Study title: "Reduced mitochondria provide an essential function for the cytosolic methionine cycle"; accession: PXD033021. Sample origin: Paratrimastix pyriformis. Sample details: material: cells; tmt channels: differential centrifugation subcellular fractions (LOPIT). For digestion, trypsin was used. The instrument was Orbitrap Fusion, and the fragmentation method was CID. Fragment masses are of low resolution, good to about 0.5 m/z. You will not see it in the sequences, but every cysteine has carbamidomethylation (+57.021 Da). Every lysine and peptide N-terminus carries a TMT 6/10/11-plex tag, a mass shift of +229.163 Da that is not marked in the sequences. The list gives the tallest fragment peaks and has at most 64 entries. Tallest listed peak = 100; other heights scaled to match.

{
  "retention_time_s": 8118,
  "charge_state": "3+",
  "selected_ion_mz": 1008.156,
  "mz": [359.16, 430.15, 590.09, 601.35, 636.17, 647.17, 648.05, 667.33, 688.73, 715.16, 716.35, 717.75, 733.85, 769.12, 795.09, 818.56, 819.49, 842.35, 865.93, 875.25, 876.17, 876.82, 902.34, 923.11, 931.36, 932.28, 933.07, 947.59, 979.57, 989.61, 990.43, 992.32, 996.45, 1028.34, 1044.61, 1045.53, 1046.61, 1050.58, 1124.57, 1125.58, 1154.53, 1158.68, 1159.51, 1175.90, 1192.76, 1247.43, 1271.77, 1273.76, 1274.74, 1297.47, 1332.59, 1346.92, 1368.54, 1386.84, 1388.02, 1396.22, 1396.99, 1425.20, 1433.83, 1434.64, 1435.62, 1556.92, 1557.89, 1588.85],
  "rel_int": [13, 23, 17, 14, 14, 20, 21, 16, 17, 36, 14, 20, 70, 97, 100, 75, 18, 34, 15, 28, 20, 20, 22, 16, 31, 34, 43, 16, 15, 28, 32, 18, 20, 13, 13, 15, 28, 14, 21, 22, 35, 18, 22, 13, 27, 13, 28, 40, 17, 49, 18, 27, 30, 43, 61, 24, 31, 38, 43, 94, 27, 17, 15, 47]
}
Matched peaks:
m/z 1045.53: y10
m/z 1192.76: y11 +F
m/z 688.73: y13++ +PS
m/z 1588.85: y15 +PD
m/z 795.09: y15++
m/z 876.82: y16++ +Y
m/z 1332.59: y24++
m/z 359.16: b1 +E
m/z 1124.57: b8
m/z 1271.77: b9 +F
m/z 1434.64: b10 +Y
m/z 989.61: b15++
m/z 1247.43: b20++
m/z 1297.47: b21++ +V
m/z 1346.92: b22++ +V
m/z 1396.22: b23++ +V
m/z 430.15: y4 or a2
m/z 1435.62: b10 13C
Best hit: EVGYTQ[+0.9840]TDFYPDPSFDTTQAVVVGR 0.75